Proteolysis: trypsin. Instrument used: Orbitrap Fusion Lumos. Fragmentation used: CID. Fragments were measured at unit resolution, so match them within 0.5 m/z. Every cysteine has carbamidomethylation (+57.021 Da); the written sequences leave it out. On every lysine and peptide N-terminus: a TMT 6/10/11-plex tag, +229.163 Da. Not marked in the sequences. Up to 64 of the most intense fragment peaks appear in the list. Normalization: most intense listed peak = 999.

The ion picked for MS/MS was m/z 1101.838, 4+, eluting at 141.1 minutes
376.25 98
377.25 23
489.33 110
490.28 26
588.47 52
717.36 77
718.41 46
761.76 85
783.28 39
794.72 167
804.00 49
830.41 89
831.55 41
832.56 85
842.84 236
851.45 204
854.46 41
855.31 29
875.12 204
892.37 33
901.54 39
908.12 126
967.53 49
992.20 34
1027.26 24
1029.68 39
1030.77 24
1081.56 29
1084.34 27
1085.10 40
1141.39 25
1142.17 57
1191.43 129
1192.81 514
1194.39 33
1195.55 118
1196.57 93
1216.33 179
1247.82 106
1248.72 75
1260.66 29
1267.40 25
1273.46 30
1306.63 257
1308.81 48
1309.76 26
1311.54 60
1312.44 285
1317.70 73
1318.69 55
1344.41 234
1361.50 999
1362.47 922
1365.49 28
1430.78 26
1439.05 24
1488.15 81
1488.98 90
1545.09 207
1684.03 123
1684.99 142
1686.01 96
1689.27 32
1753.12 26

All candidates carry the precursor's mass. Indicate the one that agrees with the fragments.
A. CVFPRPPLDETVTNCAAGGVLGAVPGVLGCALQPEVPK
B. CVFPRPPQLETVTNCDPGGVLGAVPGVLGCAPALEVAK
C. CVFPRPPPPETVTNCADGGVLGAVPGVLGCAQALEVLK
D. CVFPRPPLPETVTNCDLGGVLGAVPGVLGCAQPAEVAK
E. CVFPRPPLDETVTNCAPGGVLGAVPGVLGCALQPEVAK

Answer: C
How many b and y ions does each candidate match? 6 for A, 6 for B, 23 for C, 5 for D and 7 for E.

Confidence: high, 99%
Peaks accounted for: 376.25 is y(1) +K, 588.47 is y(3) +VL, 717.36 is y(4) +E, 830.41 is y(5) +L, 901.54 is y(6) +A, 1029.68 is y(7) +Q, 1317.70 is y(10) +GCA, 1430.78 is y(11) +L, 1684.03 is y(14) +PGV, 842.84 is y(14)^2+, 804.00 is b(12)^2+, 854.46 is b(13)^2+ +T, 1027.26 is b(16)^2+ +NCA, 1141.39 is b(19)^2+ +DGG, 1191.43 is b(20)^2+ +V, 1247.82 is b(21)^2+ +L, 1311.54 is b(23)^2+ +GA, 1361.50 is b(24)^2+ +V, 1488.15 is b(27)^2+ +PGV, 489.33 is y(2) or b(2), 377.25 is y(1) M+1, 718.41 is y(4) M+1, 831.55 is y(5) M+1, 1030.77 is y(7) M+1, 1318.69 is y(10) M+1, 1684.99 is y(14) M+1